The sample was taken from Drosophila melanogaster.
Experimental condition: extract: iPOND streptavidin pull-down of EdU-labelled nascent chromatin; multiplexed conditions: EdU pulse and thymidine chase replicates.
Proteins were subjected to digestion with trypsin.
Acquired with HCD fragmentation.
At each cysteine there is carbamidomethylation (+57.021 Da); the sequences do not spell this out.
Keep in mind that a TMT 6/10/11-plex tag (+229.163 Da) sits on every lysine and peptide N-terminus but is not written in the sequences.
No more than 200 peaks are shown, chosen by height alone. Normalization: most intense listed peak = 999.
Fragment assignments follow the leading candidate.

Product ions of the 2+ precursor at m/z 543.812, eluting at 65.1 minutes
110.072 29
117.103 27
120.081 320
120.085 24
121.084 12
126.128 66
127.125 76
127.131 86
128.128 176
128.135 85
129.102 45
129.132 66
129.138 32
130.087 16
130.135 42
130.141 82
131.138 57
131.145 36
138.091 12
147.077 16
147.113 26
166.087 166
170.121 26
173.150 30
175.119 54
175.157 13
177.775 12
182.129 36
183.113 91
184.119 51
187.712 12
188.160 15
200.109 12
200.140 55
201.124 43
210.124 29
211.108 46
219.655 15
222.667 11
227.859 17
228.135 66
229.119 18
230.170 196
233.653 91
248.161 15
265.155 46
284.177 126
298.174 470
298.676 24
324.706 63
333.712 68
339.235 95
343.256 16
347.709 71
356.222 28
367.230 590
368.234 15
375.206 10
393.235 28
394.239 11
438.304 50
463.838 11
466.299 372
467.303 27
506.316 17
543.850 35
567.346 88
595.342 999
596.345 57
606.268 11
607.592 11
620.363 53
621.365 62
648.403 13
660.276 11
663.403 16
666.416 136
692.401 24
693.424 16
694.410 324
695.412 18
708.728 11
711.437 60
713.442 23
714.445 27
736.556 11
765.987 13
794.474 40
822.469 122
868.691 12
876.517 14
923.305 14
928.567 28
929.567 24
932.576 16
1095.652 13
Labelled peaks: 110.072: H immonium, 120.081: F immonium, 121.084: F immonium 13C, 126.128: tag reporter, 127.125: tag reporter, 127.131: tag reporter, 128.128: tag reporter, 128.135: tag reporter, 129.132: tag reporter, 129.138: tag reporter, 130.135: tag reporter, 130.141: tag reporter, 131.138: tag reporter, 131.145: tag reporter, 166.087: y1, 200.140: int(VQ-CO), 201.124: int(VE-CO), 211.108: int(VE-H2O), 228.135: int(VQ), 229.119: int(VE), 230.170: intact tag, 265.155: y2, 339.235: a1, 347.709: b4(2+), 367.230: b1, 368.234: b1 13C, 375.206: y3-H2O, 438.304: a2, 466.299: b2, 467.303: b2 13C, 567.346: a3, 595.342: b3, 596.345: b3 13C, 666.416: a4, 694.410: b4, 695.412: b4 13C, 794.474: a5, 822.469: b5
Best candidate: HVEVQVF (98%)
Calculated monoisotopic mass: 1085.6072 Da | Cleavages seen: 6 of 6 | Taxon: Drosophila melanogaster | Termini: one end was not made by the enzyme | Residues the ladder does not order: none